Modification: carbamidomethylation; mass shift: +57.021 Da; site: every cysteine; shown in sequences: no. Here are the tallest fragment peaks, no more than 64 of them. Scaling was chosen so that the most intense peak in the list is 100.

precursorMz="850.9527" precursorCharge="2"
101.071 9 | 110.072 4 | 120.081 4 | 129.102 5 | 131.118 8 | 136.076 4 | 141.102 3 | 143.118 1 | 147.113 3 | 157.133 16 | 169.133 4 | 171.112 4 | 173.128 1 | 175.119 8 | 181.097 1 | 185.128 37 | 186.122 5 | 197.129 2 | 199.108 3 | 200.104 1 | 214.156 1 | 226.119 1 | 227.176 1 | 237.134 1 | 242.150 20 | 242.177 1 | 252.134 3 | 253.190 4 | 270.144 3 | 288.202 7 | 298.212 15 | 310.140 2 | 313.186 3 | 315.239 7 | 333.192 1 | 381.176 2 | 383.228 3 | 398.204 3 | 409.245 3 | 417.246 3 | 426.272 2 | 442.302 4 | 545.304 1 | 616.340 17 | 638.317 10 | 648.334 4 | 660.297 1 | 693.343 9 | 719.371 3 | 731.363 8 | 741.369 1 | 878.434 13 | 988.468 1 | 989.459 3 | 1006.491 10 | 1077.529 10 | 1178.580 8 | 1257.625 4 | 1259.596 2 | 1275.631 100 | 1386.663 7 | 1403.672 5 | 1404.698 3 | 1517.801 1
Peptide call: ALLQPTAQFDAQELR
P(correct): 99%
Alternative assignments: none close
Modifications: none | Chemical formula: C75H121N21O24 | Matched intensity: 80% | Observed mass: 1699.891 Da | Stretches of unproven order: A1-L2
Marked peaks:
101.071 9 "imm. Q" | 110.072 4 "unassigned" | 120.081 4 "imm. F" | 129.102 5 "unassigned" | 131.118 8 "unassigned" | 136.076 4 "unassigned" | 141.102 3 "unassigned" | 143.118 1 "unassigned" | 147.113 3 "unassigned" | 157.133 16 "a2" | 169.133 4 "unassigned" | 171.112 4 "PT-CO internal" | 173.128 1 "unassigned" | 175.119 8 "y1" | 181.097 1 "PT-H2O internal" | 185.128 37 "b2" | 186.122 5 "unassigned" | 197.129 2 "unassigned" | 199.108 3 "PT internal" | 200.104 1 "AQ internal" | 214.156 1 "LQ-CO internal" | 226.119 1 "QP internal" | 227.176 1 "LL internal" | 237.134 1 "unassigned" | 242.150 20 "LQ internal" | 242.177 1 "unassigned" | 252.134 3 "PTA-H2O internal" | 253.190 4 "unassigned" | 270.144 3 "PTA internal" | 288.202 7 "y2" | 298.212 15 "b3" | 310.140 2 "unassigned" | 313.186 3 "unassigned" | 315.239 7 "unassigned" | 333.192 1 "unassigned" | 381.176 2 "unassigned" | 383.228 3 "unassigned" | 398.204 3 "QPTA internal" | 409.245 3 "b4-NH3" | 417.246 3 "y3" | 426.272 2 "b4" | 442.302 4 "unassigned" | 545.304 1 "y4" | 616.340 17 "y5" | 638.317 10 "y11 2+" | 648.334 4 "unassigned" | 660.297 1 "PTAQFD internal" | 693.343 9 "y12-H2O 2+" | 719.371 3 "unassigned" | 731.363 8 "y6" | 741.369 1 "unassigned" | 878.434 13 "y7" | 988.468 1 "unassigned" | 989.459 3 "y8-NH3" | 1006.491 10 "y8" | 1077.529 10 "y9" | 1178.580 8 "y10" | 1257.625 4 "y11-H2O" | 1259.596 2 "unassigned" | 1275.631 100 "y11" | 1386.663 7 "y12-NH3" | 1403.672 5 "unassigned" | 1404.698 3 "unassigned" | 1517.801 1 "unassigned"

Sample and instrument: Species of origin: Homo sapiens. Conditions of this sample: material: liver tissue; method: LC-MS/MS, Q Exactive HF. Tandem mass spectra were obtained by HCD.